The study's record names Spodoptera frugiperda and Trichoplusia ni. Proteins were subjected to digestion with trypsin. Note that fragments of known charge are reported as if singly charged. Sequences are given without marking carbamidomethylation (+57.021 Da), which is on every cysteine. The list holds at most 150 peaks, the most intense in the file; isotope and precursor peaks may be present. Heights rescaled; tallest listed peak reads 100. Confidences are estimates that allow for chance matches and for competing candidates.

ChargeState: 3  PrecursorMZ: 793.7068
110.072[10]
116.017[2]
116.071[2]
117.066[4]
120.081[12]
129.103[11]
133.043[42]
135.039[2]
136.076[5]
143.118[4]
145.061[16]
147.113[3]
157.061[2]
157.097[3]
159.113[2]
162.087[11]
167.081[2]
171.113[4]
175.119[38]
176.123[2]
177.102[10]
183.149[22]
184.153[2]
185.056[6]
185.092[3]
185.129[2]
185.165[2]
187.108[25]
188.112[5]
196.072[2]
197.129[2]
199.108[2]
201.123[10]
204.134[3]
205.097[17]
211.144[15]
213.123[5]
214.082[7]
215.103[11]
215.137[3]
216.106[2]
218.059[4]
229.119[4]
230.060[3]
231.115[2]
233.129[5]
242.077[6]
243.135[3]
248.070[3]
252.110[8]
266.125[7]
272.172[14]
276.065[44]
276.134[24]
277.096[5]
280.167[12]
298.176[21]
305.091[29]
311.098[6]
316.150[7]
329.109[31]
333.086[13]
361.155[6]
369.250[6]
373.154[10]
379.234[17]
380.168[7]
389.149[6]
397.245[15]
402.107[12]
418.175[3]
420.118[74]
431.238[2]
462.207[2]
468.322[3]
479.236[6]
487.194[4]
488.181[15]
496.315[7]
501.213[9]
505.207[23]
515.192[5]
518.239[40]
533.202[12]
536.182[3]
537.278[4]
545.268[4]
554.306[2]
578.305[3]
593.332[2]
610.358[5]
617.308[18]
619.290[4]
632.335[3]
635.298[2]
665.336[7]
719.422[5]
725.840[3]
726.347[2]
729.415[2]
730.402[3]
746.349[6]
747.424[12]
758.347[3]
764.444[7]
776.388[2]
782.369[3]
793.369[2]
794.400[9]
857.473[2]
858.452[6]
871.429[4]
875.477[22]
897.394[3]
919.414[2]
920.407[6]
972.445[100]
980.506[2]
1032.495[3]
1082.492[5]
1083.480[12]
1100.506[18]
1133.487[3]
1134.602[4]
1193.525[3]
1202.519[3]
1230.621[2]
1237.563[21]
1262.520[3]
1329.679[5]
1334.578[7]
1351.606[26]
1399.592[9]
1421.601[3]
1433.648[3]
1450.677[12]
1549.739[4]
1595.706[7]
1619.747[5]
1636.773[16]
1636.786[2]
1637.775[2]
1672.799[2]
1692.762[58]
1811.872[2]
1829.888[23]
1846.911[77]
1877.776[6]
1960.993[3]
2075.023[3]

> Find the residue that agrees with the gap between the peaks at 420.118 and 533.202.
The gap amounts to 113.084; the matching residue is leucine or isoleucine (L/I) at residue mass 113.084.

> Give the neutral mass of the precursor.
2378.099 Da [(m/z − 1.00728) × 3].

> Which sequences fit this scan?
SGCDIPISVVNHQPEEVPMDR, probability 99%

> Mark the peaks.
m/z 110.072: imm H
m/z 117.066: a2
m/z 133.043: imm C(cam)
m/z 145.061: b2
m/z 159.113: internal SV-28
m/z 175.119: y1
m/z 176.123: y1 13C
m/z 183.149: internal IP-28
m/z 184.153: internal IP-28 13C
m/z 187.108: internal SV
m/z 188.112: internal SV 13C
m/z 197.129: internal VP
m/z 201.123: internal IS
m/z 211.144: internal IP
m/z 218.059: internal GC
m/z 229.119: internal DI
m/z 248.070: internal CD-28
m/z 252.110: internal NH
m/z 266.125: internal HQ
m/z 276.065: internal CD
m/z 277.096: a3
m/z 280.167: internal PIS-18
m/z 298.176: internal PIS
m/z 305.091: b3
m/z 333.086: internal GCD
m/z 380.168: internal NHQ
m/z 389.149: internal CDI
m/z 397.245: internal PISV
m/z 402.107: b4-18
m/z 420.118: b4
m/z 479.236: internal VNHQ
m/z 496.315: internal PISVV
m/z 501.213: y4-17
m/z 505.207: a5
m/z 515.192: b5-18
m/z 518.239: y4
m/z 533.202: b5
m/z 610.358: internal PISVVN
m/z 617.308: y5
m/z 619.290: y10^2
m/z 725.840: y12^2
m/z 726.347: y12^2 13C
m/z 746.349: y6
m/z 972.445: y8
m/z 980.506: y17^2
m/z 1082.492: y9-18
m/z 1083.480: y9-17
m/z 1100.506: y9
m/z 1237.563: y10
m/z 1334.578: y11-17
m/z 1351.606: y11
m/z 1433.648: y12-17
m/z 1450.677: y12
m/z 1549.739: y13
m/z 1619.747: y14-17
m/z 1636.773: y14
m/z 1637.775: y14 13C
m/z 1829.888: y16-17
m/z 1846.911: y16
m/z 2075.023: y18

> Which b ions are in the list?
b2, b3, b4 and b5.